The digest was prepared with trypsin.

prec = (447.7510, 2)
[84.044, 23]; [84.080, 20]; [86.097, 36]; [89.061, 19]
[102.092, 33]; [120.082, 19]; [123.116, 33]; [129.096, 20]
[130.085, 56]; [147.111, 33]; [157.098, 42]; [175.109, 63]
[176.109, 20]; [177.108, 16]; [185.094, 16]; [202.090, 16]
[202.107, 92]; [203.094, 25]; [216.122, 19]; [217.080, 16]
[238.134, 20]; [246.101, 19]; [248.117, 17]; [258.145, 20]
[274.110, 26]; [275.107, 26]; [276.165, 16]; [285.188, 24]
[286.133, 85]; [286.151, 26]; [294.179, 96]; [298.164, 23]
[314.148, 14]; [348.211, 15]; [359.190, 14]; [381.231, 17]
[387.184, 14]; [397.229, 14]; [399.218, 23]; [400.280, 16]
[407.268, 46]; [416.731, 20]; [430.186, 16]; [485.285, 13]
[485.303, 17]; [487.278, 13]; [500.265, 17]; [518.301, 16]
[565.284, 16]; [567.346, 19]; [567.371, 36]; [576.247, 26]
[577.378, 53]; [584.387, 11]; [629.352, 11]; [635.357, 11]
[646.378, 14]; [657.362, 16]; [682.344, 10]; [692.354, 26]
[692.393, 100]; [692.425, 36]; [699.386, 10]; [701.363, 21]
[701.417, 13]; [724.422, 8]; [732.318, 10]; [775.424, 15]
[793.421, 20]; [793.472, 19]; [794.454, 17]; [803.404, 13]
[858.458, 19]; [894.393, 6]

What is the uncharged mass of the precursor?
893.487 Da. Working: subtract the proton mass 1.00728 from the m/z, then multiply by 2.

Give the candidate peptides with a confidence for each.
TTDGILFK - 0.99

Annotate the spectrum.
84.08 K-NH3 immonium
86.10 L/I immonium
120.08 F immonium
130.09 y_1-NH3+
147.11 y_1+
175.11 a_2+
185.09 b_2-H2O+
203.09 b_2+
276.17 y_2-H2O+
286.13 internal DGI
294.18 y_2+
387.18 internal TDGI
397.23 y_7++
399.22 internal DGIL
407.27 y_3+
577.38 y_5+
692.39 y_6+
775.42 y_7-H2O+
793.42 y_7+

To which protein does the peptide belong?
LOC100101274 protein (cgl.2.L, Q5U4L0), residues 178 to 185; number of other genes with the same peptide: 6.

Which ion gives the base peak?
The peak at m/z 692.393 is the ion y_6+, which here means the last 6 residues (DGILFK), charge 1+.

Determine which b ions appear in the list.
b2.